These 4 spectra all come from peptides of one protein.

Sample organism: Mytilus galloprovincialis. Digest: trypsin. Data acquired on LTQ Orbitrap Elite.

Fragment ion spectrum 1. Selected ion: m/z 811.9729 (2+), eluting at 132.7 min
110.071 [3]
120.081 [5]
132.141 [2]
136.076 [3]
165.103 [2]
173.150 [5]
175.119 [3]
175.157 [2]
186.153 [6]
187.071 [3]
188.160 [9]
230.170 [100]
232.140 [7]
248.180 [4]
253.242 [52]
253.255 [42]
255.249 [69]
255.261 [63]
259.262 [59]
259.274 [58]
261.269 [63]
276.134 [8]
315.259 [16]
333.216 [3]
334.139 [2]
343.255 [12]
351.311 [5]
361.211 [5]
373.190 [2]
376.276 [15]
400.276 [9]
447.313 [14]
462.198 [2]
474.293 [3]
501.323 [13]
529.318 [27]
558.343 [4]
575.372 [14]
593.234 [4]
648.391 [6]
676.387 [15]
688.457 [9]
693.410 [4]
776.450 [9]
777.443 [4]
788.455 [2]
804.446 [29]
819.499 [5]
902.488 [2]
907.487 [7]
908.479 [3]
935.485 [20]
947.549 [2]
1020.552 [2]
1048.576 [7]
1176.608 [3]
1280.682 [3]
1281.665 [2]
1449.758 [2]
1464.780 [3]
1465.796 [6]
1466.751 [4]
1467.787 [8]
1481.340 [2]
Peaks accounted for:
| m/z | ion |
|---|---|
| 376.28 | y1 |
| 447.31 | y2 |
| 575.37 | y3 |
| 688.46 | y4 |
| 819.50 | y5 |
| 947.55 | y6 |
| 1280.68 | y9 |
| 343.26 | b1 |
| 400.28 | b2 |
| 529.32 | b3 |
| 676.39 | b4 |
| 804.45 | b5 |
| 935.49 | b6 |
| 1048.58 | b7 |
| 558.34 | y3-NH3 |
| 315.26 | a1 |
| 501.32 | a3 |
| 648.39 | a4 |
| 776.45 | a5 |
| 907.49 | a6 |
| 334.14 | int. GEF |
| 373.19 | int. QMI |
| 462.20 | int. GEFQ |
| 120.08 | immonium F |
| 230.17 | whole tag |
Proposed sequence: [TMT6plex]-IGEFQMIQAK[TMT6plex] - very high

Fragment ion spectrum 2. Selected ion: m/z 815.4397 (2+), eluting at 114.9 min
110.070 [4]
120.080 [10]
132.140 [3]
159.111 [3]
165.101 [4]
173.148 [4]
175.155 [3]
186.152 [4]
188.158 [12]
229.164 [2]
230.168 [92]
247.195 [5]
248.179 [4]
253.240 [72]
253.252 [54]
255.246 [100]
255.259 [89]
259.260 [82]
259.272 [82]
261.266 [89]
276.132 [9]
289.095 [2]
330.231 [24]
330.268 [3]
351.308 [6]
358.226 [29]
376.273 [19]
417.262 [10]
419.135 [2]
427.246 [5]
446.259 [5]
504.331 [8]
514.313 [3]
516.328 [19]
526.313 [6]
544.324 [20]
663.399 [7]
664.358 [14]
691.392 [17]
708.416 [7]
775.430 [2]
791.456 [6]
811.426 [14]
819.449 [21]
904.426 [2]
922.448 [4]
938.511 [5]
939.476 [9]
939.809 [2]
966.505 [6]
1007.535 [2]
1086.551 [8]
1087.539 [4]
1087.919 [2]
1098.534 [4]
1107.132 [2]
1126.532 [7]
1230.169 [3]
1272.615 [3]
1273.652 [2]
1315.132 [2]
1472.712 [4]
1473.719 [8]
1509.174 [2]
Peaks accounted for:
| m/z | ion |
|---|---|
| 376.27 | y1 |
| 504.33 | y2 |
| 664.36 | y3 |
| 811.43 | y4 |
| 939.48 | y5 |
| 1086.55 | y6 |
| 358.23 | b1 |
| 544.32 | b3 |
| 691.39 | b4 |
| 819.45 | b5 |
| 427.25 | b2-H2O |
| 526.31 | b3-H2O |
| 330.23 | a1 |
| 417.26 | a2 |
| 516.33 | a3 |
| 663.40 | a4 |
| 791.46 | a5 |
| 120.08 | immonium F |
| 230.17 | whole tag |
Proposed sequence: [TMT6plex]-QSVFQFC[Carbamidomethyl]QK[TMT6plex] - very high

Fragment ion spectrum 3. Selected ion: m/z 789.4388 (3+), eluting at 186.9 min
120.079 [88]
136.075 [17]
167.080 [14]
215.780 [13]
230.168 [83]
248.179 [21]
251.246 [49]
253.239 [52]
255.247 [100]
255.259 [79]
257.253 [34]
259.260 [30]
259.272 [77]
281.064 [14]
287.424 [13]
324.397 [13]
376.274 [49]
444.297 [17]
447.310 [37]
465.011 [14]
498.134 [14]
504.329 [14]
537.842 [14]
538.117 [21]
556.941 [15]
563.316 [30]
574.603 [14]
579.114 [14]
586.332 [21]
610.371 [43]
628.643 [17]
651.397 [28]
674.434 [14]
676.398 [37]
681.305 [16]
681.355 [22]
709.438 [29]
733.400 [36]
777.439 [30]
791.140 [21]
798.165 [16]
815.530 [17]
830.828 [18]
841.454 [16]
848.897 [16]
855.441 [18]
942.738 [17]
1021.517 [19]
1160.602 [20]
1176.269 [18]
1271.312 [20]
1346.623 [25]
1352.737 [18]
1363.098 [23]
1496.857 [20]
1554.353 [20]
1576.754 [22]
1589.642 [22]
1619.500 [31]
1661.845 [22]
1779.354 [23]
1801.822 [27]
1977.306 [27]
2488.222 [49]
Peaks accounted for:
| m/z | ion |
|---|---|
| 376.27 | y1 |
| 447.31 | y2 |
| 610.37 | y3 |
| 709.44 | y4 |
| 563.32 | b2 |
| 676.40 | b3 |
| 777.44 | b4 |
| 1160.60 | b8 |
| 120.08 | immonium F |
| 136.08 | immonium Y |
| 230.17 | whole tag |
Proposed sequence: [TMT6plex]-FWITNGPDADVLVVYAK[TMT6plex] - very high

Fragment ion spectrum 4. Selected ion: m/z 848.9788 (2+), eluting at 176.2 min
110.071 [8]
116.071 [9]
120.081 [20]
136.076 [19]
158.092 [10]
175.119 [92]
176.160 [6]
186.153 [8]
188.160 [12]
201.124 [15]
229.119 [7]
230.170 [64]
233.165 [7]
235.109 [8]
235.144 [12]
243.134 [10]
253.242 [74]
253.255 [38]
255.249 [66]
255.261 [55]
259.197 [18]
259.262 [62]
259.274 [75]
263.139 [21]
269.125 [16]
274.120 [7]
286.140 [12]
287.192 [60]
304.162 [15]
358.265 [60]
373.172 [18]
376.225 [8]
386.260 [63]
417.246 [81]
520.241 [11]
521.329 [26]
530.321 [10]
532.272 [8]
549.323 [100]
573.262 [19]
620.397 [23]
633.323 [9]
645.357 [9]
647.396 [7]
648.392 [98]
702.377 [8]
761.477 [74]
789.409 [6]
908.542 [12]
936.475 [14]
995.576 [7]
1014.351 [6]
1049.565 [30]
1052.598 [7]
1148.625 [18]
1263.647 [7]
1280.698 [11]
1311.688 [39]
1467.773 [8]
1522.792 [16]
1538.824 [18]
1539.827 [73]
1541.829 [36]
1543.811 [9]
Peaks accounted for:
| m/z | ion |
|---|---|
| 175.12 | y1 |
| 304.16 | y2 |
| 417.25 | y3 |
| 532.27 | y4 |
| 645.36 | y5 |
| 702.38 | y6 |
| 789.41 | y7 |
| 936.48 | y8 |
| 1049.57 | y9 |
| 1148.63 | y10 |
| 1311.69 | y11 |
| 287.19 | b1 |
| 386.26 | b2 |
| 549.32 | b3 |
| 648.39 | b4 |
| 761.48 | b5 |
| 908.54 | b6 |
| 995.58 | b7 |
| 1052.60 | b8 |
| 1280.70 | b10 |
| 158.09 | y1-NH3 |
| 259.20 | a1 |
| 358.27 | a2 |
| 521.33 | a3 |
| 620.40 | a4 |
| 201.12 | int. LD-CO |
| 229.12 | int. LD |
| 235.11 | int. FS |
| 235.14 | int. VY-CO |
| 243.13 | int. IE |
| 263.14 | int. VY |
| 286.14 | int. GLD |
| 373.17 | int. SGLD |
| 376.23 | int. YVL |
| 120.08 | immonium F |
| 136.08 | immonium Y |
| 230.17 | whole tag |
Proposed sequence: [TMT6plex]-GVYVLFSGLDIER - very high

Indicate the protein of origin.
Isovaleryl-CoA dehydrogenase, mitochondrial (MGAL_10B069098, A0A8B6BRE1).

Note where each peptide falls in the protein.
QSVFQFCQK (51-59), FWITNGPDADVLVVYAK (194-210), GVYVLFSGLDIER (272-284), IGEFQMIQAK (316-325).

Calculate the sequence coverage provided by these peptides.
49 of the 423 residues, or 12%.